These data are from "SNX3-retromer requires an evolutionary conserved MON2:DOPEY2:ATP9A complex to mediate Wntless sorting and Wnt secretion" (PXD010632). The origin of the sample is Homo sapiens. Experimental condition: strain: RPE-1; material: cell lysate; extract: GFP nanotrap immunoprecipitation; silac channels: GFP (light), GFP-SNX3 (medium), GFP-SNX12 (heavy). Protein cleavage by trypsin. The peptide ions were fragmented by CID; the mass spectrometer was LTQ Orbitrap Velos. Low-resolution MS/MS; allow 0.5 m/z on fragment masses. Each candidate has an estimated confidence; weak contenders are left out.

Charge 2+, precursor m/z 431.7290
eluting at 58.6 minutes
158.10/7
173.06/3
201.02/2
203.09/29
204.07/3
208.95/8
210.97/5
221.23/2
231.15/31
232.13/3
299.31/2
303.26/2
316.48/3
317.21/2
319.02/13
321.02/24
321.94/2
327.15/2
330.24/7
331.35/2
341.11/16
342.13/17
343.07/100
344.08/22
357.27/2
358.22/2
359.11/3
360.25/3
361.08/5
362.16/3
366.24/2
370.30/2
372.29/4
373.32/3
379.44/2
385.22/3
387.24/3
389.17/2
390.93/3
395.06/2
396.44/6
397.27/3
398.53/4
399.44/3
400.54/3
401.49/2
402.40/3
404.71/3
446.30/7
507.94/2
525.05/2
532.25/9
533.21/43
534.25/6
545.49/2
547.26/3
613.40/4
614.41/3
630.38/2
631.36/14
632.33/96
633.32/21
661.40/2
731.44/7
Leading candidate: MVVSFNR[Label:13C(6)15N(4)]
Assignment confidence: near certain
Modified residues: a heavy SILAC label on R7; Monoisotopic mass: 861.4406 Da; Error: +3.3 ppm; Backbone bonds with an ion: 5 of 6; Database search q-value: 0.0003; Neutral mass: 861.443 Da; Order not fixed by the main ion series: N6-R7
Peak annotations: y2 299.31 | y3 446.30 | y4 533.21 | y5 632.33 | y6 731.44 | b2 231.15 | b3 330.24 | a2 203.09 | y4 isotope 534.25 | y5 isotope 633.32